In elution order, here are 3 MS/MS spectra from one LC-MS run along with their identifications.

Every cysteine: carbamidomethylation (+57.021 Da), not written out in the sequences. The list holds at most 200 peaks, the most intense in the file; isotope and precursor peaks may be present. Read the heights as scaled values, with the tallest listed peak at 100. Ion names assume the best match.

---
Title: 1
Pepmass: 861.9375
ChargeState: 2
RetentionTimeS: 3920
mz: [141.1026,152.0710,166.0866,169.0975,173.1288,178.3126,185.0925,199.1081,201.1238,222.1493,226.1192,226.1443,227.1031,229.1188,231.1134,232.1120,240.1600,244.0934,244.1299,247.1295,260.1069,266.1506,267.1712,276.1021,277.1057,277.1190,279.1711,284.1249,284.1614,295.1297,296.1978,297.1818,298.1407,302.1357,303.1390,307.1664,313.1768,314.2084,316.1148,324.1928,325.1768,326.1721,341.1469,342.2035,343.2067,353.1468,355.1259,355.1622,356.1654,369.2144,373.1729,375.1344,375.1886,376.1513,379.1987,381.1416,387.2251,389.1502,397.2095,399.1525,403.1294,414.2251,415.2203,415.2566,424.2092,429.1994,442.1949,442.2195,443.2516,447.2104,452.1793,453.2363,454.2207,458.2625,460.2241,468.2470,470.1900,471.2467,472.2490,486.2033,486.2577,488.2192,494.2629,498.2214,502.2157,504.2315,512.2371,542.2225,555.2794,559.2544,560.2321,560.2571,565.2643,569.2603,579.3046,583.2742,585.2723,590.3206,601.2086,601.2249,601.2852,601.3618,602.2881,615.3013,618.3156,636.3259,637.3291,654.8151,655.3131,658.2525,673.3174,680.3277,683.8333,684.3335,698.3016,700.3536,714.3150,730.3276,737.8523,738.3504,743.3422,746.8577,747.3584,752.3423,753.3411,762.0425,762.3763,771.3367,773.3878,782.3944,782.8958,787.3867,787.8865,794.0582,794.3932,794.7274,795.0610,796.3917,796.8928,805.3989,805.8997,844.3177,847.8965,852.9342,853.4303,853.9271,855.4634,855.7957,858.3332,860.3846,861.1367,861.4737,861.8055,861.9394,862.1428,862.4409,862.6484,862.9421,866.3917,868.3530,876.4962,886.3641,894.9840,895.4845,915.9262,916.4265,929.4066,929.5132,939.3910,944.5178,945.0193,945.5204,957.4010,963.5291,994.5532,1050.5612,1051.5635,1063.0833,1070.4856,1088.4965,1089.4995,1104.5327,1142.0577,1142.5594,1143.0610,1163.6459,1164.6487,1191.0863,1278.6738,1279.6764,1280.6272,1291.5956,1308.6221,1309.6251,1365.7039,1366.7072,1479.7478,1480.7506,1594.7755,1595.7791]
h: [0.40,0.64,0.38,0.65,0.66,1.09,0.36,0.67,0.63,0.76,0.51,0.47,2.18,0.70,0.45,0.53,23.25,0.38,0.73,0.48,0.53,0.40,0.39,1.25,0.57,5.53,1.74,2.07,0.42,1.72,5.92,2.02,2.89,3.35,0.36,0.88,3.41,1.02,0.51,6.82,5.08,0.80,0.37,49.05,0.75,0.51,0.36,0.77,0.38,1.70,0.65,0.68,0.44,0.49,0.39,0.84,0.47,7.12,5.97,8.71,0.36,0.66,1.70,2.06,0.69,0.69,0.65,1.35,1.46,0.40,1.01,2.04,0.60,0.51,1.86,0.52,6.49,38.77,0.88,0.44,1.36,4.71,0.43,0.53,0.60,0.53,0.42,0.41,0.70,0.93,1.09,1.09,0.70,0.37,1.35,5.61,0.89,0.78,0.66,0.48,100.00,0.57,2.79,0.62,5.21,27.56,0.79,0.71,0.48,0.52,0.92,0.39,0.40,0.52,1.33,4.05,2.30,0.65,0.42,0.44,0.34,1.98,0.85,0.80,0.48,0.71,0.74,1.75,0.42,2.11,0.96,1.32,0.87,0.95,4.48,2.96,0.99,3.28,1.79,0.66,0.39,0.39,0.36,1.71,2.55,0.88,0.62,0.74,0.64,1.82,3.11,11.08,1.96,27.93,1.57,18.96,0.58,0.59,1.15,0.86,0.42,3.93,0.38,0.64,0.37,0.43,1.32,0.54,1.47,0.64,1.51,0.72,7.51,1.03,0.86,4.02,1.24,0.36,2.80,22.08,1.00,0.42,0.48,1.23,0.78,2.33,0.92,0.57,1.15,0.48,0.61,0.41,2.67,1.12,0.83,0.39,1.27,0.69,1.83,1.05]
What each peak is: 415.2566 -> y4, 876.4962 -> y8, 963.5291 -> y9, 1050.5612 -> y10, 1163.6459 -> y11, 1278.6738 -> y12, 1365.7039 -> y13, 1479.7478 -> y14, 1594.7755 -> y15, 244.1299 -> b2, 560.2321 -> b5, 673.3174 -> b6, 1104.5327 -> b10, 1308.6221 -> b12, 654.8151 -> b12 2+, 746.8577 -> b14 2+, 796.3917 -> b15 2+, 226.1192 -> b2-H2O, 227.1031 -> b2-NH3, 341.1469 -> b3-NH3, 542.2225 -> b5-H2O, 1291.5956 -> b12-NH3, 737.8523 -> b14-H2O 2+, 738.3504 -> b14-NH3 2+, 787.3867 -> b15-H2O 2+, 1280.6272 -> a12, 852.9342 -> precursor-H2O 2+, 853.4303 -> precursor-NH3 2+, 861.9394 -> precursor 2+, 655.3131 -> b12 2+ isotope, 747.3584 -> b14 2+ isotope, 787.8865 -> b15-H2O 2+ isotope, 796.8928 -> b15 2+ isotope, 853.9271 -> precursor-NH3 2+ isotope, 862.4409 -> precursor 2+ isotope, 862.9421 -> precursor 2+ 2nd isotope, 1051.5635 -> y10 isotope, 1164.6487 -> y11 isotope, 1279.6764 -> y12 isotope, 1309.6251 -> b12 isotope, 1366.7072 -> y13 isotope, 1480.7506 -> y14 isotope, 1595.7791 -> y15 isotope
Peptide: KN[Deamidated]NSDISSTRGFPSVL (very likely, 90%)
Share of listed intensity explained: 17%

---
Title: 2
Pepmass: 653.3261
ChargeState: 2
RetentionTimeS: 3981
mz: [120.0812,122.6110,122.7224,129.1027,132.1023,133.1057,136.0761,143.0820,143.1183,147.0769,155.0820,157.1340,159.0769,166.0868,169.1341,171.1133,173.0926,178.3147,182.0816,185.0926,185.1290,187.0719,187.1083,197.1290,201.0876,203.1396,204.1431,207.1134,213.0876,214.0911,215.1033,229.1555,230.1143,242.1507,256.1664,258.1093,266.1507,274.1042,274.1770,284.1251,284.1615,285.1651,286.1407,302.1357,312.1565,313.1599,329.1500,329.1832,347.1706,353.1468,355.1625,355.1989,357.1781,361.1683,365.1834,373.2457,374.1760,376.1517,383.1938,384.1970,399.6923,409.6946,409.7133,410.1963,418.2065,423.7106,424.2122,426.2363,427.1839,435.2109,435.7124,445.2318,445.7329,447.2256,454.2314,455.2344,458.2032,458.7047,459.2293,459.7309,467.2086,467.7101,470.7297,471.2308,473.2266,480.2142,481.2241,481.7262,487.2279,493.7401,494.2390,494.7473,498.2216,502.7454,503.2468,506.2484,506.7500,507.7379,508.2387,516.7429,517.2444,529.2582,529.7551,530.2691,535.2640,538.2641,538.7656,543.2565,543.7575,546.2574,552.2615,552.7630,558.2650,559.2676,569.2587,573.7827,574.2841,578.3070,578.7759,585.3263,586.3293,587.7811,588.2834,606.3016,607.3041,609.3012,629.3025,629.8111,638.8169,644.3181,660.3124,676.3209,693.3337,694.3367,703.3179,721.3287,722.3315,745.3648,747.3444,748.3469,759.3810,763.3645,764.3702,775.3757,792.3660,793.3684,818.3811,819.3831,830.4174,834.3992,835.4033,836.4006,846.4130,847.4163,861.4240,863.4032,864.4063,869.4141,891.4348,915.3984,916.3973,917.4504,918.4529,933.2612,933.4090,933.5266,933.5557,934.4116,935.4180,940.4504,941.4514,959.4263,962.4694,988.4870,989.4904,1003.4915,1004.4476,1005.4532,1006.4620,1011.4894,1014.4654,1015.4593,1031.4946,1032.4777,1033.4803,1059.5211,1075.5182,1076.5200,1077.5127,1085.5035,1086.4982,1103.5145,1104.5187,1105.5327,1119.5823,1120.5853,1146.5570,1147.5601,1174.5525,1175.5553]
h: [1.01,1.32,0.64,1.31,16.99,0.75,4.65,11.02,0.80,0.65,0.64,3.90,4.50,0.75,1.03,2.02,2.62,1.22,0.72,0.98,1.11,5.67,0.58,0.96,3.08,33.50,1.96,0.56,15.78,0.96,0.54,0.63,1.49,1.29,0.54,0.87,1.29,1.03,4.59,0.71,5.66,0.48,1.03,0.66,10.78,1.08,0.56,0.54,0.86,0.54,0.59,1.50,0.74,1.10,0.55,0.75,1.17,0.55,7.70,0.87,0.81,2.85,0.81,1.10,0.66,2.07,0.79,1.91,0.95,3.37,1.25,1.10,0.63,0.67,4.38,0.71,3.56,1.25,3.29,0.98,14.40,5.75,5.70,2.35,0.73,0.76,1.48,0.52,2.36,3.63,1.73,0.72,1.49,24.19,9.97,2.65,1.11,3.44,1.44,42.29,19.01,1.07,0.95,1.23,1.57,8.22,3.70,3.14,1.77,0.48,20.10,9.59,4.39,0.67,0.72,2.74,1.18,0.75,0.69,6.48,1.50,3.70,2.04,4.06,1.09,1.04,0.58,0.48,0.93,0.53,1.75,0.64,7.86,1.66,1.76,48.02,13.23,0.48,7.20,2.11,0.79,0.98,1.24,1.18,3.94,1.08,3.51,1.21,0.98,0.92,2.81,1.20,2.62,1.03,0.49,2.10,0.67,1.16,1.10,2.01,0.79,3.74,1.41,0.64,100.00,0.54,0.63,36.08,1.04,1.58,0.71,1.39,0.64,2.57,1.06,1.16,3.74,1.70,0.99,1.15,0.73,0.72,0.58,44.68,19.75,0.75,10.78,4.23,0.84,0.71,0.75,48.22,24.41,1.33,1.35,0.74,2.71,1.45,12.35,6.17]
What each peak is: 132.1023 -> y1, 203.1396 -> y2, 274.1770 -> y3, 373.2457 -> y4, 585.3263 -> y6, 1119.5823 -> y11, 187.0719 -> b2, 274.1042 -> b3, 487.2279 -> b5, 558.2650 -> b6, 721.3287 -> b7, 361.1683 -> b7 2+, 818.3811 -> b8, 409.6946 -> b8 2+, 933.4090 -> b9, 467.2086 -> b9 2+, 1032.4777 -> b10, 516.7429 -> b10 2+, 1103.5145 -> b11, 552.2615 -> b11 2+, 1174.5525 -> b12, 587.7811 -> b12 2+, 185.1290 -> y2-H2O, 256.1664 -> y3-H2O, 703.3179 -> b7-H2O, 915.3984 -> b9-H2O, 458.2032 -> b9-H2O 2+, 1014.4654 -> b10-H2O, 507.7379 -> b10-H2O 2+, 1085.5035 -> b11-H2O, 1086.4982 -> b11-NH3, 543.2565 -> b11-H2O 2+, 578.7759 -> b12-H2O 2+, 159.0769 -> a2, 459.2293 -> a5, 530.2691 -> a6, 693.3337 -> a7, 1075.5182 -> a11, 1146.5570 -> a12, 644.3181 -> precursor-H2O 2+, 143.0820 -> int(AA), 143.1183 -> int(VA-CO), 171.1133 -> int(VA), 185.0926 -> int(PD-CO), 187.1083 -> int(DV-CO), 213.0876 -> int(PD), 215.1033 -> int(DV), 242.1507 -> int(VAA), 286.1407 -> int(DVA), 312.1565 -> int(PDV), 357.1781 -> int(DVAA), 376.1517 -> int(YPD), 383.1938 -> int(PDVA), 454.2314 -> int(PDVAA), 136.0761 -> Y immonium, 133.1057 -> y1 isotope, 204.1431 -> y2 isotope, 214.0911 -> int(PD) isotope, 313.1599 -> int(PDV) isotope, 384.1970 -> int(PDVA) isotope, 410.1963 -> b8 2+ isotope, 455.2344 -> int(PDVAA) isotope, 458.7047 -> b9-H2O 2+ isotope, 467.7101 -> b9 2+ isotope, 508.2387 -> b10-H2O 2+ isotope, 517.2444 -> b10 2+ isotope, 543.7575 -> b11-H2O 2+ isotope, 552.7630 -> b11 2+ isotope, 559.2676 -> b6 isotope, 586.3293 -> y6 isotope, 588.2834 -> b12 2+ isotope, 694.3367 -> a7 isotope, 722.3315 -> b7 isotope, 819.3831 -> b8 isotope, 916.3973 -> b9-H2O isotope, 934.4116 -> b9 isotope, 935.4180 -> b9 2nd isotope, 1033.4803 -> b10 isotope, 1076.5200 -> a11 isotope, 1104.5187 -> b11 isotope, 1120.5853 -> y11 isotope, 1147.5601 -> a12 isotope, 1175.5553 -> b12 isotope
Peptide: N[Deamidated]ASGRAYPDVAAL (near certain, 99%)
Share of listed intensity explained: 77%

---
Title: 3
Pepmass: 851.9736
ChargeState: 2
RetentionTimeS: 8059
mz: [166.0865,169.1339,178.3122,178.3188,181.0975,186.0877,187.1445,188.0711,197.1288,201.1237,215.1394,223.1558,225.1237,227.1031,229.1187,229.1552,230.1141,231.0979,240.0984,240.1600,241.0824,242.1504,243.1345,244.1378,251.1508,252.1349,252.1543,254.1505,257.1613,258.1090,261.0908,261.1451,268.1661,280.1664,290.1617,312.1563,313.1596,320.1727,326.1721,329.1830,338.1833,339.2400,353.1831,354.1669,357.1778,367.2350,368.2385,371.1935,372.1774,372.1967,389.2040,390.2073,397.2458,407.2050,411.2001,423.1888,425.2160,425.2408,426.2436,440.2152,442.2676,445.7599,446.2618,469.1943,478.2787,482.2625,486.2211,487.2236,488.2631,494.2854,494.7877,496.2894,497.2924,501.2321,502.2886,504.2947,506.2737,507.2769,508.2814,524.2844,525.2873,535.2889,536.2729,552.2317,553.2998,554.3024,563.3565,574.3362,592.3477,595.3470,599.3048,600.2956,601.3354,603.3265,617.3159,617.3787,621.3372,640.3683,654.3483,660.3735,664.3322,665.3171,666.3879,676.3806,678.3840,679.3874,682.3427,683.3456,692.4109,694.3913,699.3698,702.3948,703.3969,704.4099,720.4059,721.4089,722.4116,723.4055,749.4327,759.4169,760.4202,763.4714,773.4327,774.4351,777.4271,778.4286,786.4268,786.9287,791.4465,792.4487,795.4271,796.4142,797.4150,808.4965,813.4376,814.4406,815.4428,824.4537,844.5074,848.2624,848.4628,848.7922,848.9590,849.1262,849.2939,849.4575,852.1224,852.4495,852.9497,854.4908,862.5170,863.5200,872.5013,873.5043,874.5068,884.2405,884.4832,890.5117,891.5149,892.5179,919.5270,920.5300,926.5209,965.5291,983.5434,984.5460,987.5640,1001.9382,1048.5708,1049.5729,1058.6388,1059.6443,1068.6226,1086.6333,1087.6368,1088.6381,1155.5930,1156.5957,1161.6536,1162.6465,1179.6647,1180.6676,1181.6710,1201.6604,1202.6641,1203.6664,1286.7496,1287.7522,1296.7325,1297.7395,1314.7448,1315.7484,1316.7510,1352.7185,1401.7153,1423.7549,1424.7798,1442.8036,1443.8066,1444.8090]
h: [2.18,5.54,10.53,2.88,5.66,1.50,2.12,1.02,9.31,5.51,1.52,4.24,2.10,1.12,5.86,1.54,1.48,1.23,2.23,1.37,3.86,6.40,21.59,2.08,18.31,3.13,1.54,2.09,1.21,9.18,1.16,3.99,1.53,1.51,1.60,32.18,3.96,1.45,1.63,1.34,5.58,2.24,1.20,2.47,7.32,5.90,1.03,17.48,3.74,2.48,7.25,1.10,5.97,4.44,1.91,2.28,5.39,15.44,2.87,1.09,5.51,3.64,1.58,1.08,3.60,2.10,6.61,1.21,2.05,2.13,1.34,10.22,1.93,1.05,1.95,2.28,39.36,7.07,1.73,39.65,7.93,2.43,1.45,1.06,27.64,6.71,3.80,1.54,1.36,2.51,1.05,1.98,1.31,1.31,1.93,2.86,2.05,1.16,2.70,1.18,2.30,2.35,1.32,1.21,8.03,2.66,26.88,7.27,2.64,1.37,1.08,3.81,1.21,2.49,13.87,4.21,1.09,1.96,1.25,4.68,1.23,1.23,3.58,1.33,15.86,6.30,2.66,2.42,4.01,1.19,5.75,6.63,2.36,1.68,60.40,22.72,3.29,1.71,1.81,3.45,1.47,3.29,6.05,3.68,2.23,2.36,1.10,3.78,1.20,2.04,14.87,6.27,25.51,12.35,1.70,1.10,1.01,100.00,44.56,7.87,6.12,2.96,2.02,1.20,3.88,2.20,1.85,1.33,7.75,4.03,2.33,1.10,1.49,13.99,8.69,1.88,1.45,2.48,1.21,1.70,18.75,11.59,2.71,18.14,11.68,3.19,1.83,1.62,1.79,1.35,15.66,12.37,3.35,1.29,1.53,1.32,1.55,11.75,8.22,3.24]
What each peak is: 261.1451 -> y2, 389.2040 -> y3, 502.2886 -> y4, 617.3159 -> y5, 813.4376 -> y7, 926.5209 -> y8, 983.5434 -> y9, 1179.6647 -> y11, 251.1508 -> b2, 338.1833 -> b3, 425.2160 -> b4, 524.2844 -> b5, 621.3372 -> b6, 720.4059 -> b7, 777.4271 -> b8, 890.5117 -> b9, 445.7599 -> b9 2+, 987.5640 -> b10, 494.2854 -> b10 2+, 1086.6333 -> b11, 1201.6604 -> b12, 601.3354 -> b12 2+, 1314.7448 -> b13, 1442.8036 -> b14, 786.4268 -> b15 2+, 243.1345 -> y2-H2O, 371.1935 -> y3-H2O, 372.1774 -> y3-NH3, 599.3048 -> y5-H2O, 795.4271 -> y7-H2O, 796.4142 -> y7-NH3, 965.5291 -> y9-H2O, 1161.6536 -> y11-H2O, 1162.6465 -> y11-NH3, 320.1727 -> b3-H2O, 407.2050 -> b4-H2O, 506.2737 -> b5-H2O, 603.3265 -> b6-H2O, 702.3948 -> b7-H2O, 759.4169 -> b8-H2O, 872.5013 -> b9-H2O, 1068.6226 -> b11-H2O, 1296.7325 -> b13-H2O, 223.1558 -> a2, 496.2894 -> a5, 692.4109 -> a7, 749.4327 -> a8, 862.5170 -> a9, 1058.6388 -> a11, 1286.7496 -> a13, 169.1339 -> int(VP-CO), 197.1288 -> int(VP), 201.1237 -> int(LS), 229.1187 -> int(DL), 230.1141 -> int(QE-CO), 240.0984 -> int(QE-H2O), 242.1504 -> int(LQ), 254.1505 -> int(PVG), 258.1090 -> int(QE), 268.1661 -> int(GLP), 312.1563 -> int(PVD), 357.1778 -> int(DLQ), 367.2350 -> int(PVGL), 425.2408 -> int(LPVD), 486.2211 -> int(DLQE), 553.2998 -> int(PVDLQ), 563.3565 -> int(PVGLPV), 682.3427 -> int(PVDLQE), 244.1378 -> y2-H2O isotope, 252.1543 -> b2 isotope, 313.1596 -> int(PVD) isotope, 368.2385 -> int(PVGL) isotope, 372.1967 -> y3-H2O isotope, 390.2073 -> y3 isotope, 426.2436 -> int(LPVD) isotope, 446.2618 -> b9 2+ isotope, 487.2236 -> int(DLQE) isotope, 494.7877 -> b10 2+ isotope, 497.2924 -> a5 isotope, 507.2769 -> b5-H2O isotope, 508.2814 -> b5-H2O 2nd isotope, 525.2873 -> b5 isotope, 554.3024 -> int(PVDLQ) isotope, 683.3456 -> int(PVDLQE) isotope, 703.3969 -> b7-H2O isotope, 721.4089 -> b7 isotope, 722.4116 -> b7 2nd isotope, 760.4202 -> b8-H2O isotope, 778.4286 -> b8 isotope, 786.9287 -> b15 2+ isotope, 797.4150 -> y7-NH3 isotope, 814.4406 -> y7 isotope, 815.4428 -> y7 2nd isotope, 863.5200 -> a9 isotope, 873.5043 -> b9-H2O isotope, 874.5068 -> b9-H2O 2nd isotope, 891.5149 -> b9 isotope, 892.5179 -> b9 2nd isotope, 984.5460 -> y9 isotope, 1059.6443 -> a11 isotope, 1087.6368 -> b11 isotope, 1088.6381 -> b11 2nd isotope, 1180.6676 -> y11 isotope, 1181.6710 -> y11 2nd isotope, 1202.6641 -> b12 isotope, 1203.6664 -> b12 2nd isotope, 1287.7522 -> a13 isotope, 1297.7395 -> b13-H2O isotope, 1315.7484 -> b13 isotope, 1316.7510 -> b13 2nd isotope, 1443.8066 -> b14 isotope, 1444.8090 -> b14 2nd isotope
Peptide: HLSSVPVGLPVDLQEL (near certain, 99%)
Share of listed intensity explained: 82%

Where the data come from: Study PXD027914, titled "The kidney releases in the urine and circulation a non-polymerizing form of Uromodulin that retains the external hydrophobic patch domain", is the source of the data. Sample origin: Homo sapiens. Experimental condition: method: Orbitrap Fusion Lumos, chymotrypsin digest, EThcD. The protein sample was treated with chymotrypsin for digestion. The peptide ions were fragmented by HCD.